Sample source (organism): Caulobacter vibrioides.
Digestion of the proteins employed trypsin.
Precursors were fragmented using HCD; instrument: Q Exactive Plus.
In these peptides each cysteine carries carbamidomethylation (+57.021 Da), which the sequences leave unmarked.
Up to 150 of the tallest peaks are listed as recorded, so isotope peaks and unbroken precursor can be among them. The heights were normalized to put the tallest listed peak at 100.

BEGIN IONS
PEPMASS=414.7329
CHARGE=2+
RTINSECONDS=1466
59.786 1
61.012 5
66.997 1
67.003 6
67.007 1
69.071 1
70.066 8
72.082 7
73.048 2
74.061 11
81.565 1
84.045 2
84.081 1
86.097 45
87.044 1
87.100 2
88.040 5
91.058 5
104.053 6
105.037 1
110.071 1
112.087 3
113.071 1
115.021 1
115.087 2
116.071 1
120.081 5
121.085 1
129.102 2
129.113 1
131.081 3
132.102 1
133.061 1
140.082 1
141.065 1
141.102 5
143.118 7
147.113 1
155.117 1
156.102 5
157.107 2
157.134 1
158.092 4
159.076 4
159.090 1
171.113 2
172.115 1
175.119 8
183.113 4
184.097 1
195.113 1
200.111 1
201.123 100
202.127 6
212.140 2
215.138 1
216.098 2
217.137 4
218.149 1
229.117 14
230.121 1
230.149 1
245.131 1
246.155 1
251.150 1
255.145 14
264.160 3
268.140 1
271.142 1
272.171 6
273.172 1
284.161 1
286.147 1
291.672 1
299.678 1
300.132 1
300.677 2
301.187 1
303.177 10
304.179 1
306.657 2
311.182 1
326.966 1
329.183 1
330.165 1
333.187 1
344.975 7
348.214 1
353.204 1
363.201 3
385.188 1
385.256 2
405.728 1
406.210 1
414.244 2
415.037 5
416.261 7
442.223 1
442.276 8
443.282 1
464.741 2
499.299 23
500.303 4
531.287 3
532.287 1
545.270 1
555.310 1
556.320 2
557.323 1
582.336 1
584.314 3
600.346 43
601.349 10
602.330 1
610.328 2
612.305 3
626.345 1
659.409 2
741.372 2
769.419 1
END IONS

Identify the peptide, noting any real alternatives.
DITGGLPR (prob. 99%)

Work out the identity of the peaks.
175.119	y1 +R
272.171	y2 +P
385.256	y3 +L
442.276	y4 +G
499.299	y5 +G
600.346	y6 +T
300.677	y6²⁺
229.117	b2 +DI
330.165	b3 +T
157.107	y1-H2O
158.092	y1-NH3
255.145	y2-NH3
582.336	y6-H2O
291.672	y6-H2O²⁺
348.214	y7-H2O²⁺
88.040	a1
201.123	a2
405.728	p-H2O²⁺
131.081	int(TG-CO)
141.065	int(TG-H2O)
143.118	int(GL-CO)
159.076	int(TG)
171.113	int(GL)
215.138	int(IT)
216.098	int(TGG)
329.183	int(ITGG)
70.066	imm. P
74.061	imm. T
86.097	imm. L/I
112.087	imm. R-NH3
129.113	imm. R
87.100	imm. L/I isotope
202.127	a2 isotope
230.121	b2 isotope
273.172	y2 isotope
443.282	y4 isotope
500.303	y5 isotope
601.349	y6 isotope

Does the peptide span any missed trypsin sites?
It has none.

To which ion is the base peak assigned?
Assignment for m/z 201.123: a2, i.e. the first 2 residues (DI), charge 1+, minus CO.

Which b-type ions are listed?
b2 and b3.